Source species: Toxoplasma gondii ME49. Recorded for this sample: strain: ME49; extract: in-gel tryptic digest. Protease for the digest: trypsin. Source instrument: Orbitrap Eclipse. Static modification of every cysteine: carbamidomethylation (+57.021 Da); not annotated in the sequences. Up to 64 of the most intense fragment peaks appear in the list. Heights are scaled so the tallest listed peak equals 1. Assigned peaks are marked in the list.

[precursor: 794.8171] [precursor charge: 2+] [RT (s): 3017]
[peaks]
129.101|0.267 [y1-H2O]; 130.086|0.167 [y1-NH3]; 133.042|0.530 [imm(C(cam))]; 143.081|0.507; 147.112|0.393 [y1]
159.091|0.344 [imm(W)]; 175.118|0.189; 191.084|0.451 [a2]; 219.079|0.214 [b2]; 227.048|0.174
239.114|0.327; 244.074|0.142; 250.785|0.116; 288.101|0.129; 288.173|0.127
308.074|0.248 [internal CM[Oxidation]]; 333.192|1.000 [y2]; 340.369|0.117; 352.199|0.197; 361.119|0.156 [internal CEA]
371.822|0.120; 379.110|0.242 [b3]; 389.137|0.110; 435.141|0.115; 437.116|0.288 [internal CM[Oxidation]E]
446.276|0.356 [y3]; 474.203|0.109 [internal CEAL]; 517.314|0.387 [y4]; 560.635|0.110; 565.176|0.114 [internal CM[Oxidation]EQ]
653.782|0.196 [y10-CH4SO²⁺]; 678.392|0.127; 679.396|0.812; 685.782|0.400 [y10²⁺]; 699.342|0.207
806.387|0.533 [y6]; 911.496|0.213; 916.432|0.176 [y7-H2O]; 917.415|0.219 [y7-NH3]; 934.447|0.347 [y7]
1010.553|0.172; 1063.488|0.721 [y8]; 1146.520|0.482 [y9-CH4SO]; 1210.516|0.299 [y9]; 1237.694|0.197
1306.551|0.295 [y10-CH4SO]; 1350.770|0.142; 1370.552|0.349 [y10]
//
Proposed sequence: SMCM[Oxidation]EQCEALWK
How sure: 99%
Theoretical neutral mass: 1587.6190 Da
Precursor mass error: +0.4 ppm
Cleavages seen: 9 of 11
Source protein: Rhoptry neck protein 2 (RON2, B6KV60)
Residues: 1143-1154
Protein's organism: Toxoplasma gondii